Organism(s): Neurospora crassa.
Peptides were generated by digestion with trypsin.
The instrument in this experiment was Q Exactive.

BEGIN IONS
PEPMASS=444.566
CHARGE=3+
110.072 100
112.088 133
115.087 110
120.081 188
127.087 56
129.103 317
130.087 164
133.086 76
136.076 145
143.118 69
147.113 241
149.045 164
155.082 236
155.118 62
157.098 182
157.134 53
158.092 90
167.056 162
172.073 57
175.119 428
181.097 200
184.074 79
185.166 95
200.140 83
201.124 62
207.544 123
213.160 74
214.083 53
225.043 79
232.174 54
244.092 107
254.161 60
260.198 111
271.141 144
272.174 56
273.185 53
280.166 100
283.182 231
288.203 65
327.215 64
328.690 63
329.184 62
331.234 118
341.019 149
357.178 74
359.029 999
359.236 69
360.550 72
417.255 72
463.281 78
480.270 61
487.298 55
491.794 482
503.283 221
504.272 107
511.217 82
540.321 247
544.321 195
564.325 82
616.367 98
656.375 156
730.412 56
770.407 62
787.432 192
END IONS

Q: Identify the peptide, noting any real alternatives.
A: AT(ph)PGLRPPSSLR
Estimated probability: 99%

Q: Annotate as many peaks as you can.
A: 112.088 [immonium R-NH3] | 155.082 [b2-H3PO4] | 158.092 [y1-NH3] | 175.119 [y1] | 280.166 [y5²⁺] | 288.203 [y2] | 327.215 [GLR internal] | 328.690 [y6²⁺] | 360.550 [y10³⁺] | 463.281 [y8²⁺] | 491.794 [y9²⁺] | 540.321 [y10²⁺] | 656.375 [y6]